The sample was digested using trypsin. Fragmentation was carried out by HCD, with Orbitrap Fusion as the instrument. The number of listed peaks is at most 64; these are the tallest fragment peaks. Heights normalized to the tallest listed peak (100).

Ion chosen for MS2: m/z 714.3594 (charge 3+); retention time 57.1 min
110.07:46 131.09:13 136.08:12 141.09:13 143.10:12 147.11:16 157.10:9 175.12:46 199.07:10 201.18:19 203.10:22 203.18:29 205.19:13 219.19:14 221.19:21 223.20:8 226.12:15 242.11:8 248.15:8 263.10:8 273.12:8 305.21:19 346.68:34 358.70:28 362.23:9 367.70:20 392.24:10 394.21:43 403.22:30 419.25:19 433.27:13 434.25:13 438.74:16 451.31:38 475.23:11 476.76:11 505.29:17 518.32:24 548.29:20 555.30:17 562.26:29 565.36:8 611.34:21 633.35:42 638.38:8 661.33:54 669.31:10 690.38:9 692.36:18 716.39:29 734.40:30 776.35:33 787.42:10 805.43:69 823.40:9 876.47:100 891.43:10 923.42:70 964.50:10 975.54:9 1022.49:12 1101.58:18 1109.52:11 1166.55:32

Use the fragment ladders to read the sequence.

At charge 3+, a precursor m/z of 714.3594 gives a neutral mass of 2140.056 Da.

For the y series, read from the C-terminus and start from water plus a proton (19.018):
y1 175.12: +156.10 = R
y? 475.23: +300.11 = a gap that fits H + Y, or N + W (order open)
y? 562.26: +87.03 = S
y? 661.33: +99.07 = V
y? 776.35: +115.02 = D
y? 923.42: +147.07 = F
y? 1022.49: +99.07 = V
y? 1109.52: +87.03 = S
y? 1166.55: +57.03 = G
Taking the last y ion from MH+ leaves 974.51 = a stretch that the mass alone does not identify

In the b series, reading runs from the N-terminus and begins at a proton (1.007):
b1 362.23: +361.22 = G with the terminal +304.21
b2 419.25: +57.02 = G
b3 518.32: +99.07 = V
b4 633.35: +115.03 = D
b5 734.40: +101.05 = T
b6 805.43: +71.03 = A
b7 876.47: +71.04 = A
b8 975.54: +99.07 = V

Sequence with mass gaps: (itraq8)-GGVDTAAVGSVFDVS[300.11]R.

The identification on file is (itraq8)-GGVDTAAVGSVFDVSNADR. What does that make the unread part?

300.11: NAD, 300.107 by calculation
Whole peptide: calculated 2140.070 Da, measured 2140.056.

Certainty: very strong, 99%
What each peak is: 175.12 is y1, 475.23 is y4, 562.26 is y5, 661.33 is y6, 776.35 is y7, 923.42 is y8, 1022.49 is y9, 1109.52 is y10, 1166.55 is y11, 362.23 is b1, 419.25 is b2, 518.32 is b3, 633.35 is b4, 734.40 is b5, 805.43 is b6, 876.47 is b7, 975.54 is b8, 273.12 is y2-NH3, 716.39 is b5-H2O, 787.42 is b6-H2O, 1101.58 is b10-H2O, 157.10 is GV internal, 263.10 is FD internal